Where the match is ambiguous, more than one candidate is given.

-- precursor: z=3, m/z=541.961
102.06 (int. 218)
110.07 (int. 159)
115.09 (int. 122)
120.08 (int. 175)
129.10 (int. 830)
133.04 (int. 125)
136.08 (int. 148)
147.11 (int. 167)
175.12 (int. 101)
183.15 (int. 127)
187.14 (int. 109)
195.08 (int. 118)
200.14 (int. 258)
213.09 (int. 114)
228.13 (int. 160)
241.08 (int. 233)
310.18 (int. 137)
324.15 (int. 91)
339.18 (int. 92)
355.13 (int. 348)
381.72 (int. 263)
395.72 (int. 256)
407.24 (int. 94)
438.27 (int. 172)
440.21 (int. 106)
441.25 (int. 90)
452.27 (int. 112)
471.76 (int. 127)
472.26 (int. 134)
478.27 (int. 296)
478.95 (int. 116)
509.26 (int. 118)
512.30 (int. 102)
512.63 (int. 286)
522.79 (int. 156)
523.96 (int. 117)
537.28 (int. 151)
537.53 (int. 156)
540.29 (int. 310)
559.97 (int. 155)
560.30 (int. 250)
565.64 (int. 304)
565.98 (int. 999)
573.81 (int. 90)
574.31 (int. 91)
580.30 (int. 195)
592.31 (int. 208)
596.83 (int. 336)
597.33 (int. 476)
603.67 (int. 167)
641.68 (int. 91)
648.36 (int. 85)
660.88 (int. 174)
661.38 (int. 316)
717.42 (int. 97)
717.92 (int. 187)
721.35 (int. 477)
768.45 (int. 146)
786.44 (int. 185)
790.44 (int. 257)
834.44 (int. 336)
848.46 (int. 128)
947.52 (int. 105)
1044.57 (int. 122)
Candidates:
1. GKWHAPLIENPAYK [firm, 99%]
Chemical formula: C77H114N20O19 | Theoretical neutral mass: 1622.8569 Da | Explained intensity: 35% | Bond coverage: 9 of 13 | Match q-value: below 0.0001 | Precursor neutral mass: 1622.861 Da
Marked peaks:
y1	147.11
y2	310.18
y4	478.27
y5	592.31
y6	721.35
y7	834.44
y8	947.52
y9	1044.57
y9 2+	522.79
b4	509.26
b5	580.30
b6 2+	339.18
b7	790.44
b7 2+	395.72
b8 2+	452.27
b10 2+	573.81
y1-H2O	129.10
imm(E)	102.06
imm(H)	110.07
imm(Y)	136.08
b10 2+ M+1	574.31

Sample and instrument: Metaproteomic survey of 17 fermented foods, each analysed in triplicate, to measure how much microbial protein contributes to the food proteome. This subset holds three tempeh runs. Recorded for this sample: material: tempeh; extract: SDS lysate, S-Trap tryptic peptides. Enzymatic digestion was performed using trypsin. These are HCD spectra acquired on Orbitrap Exploris 480.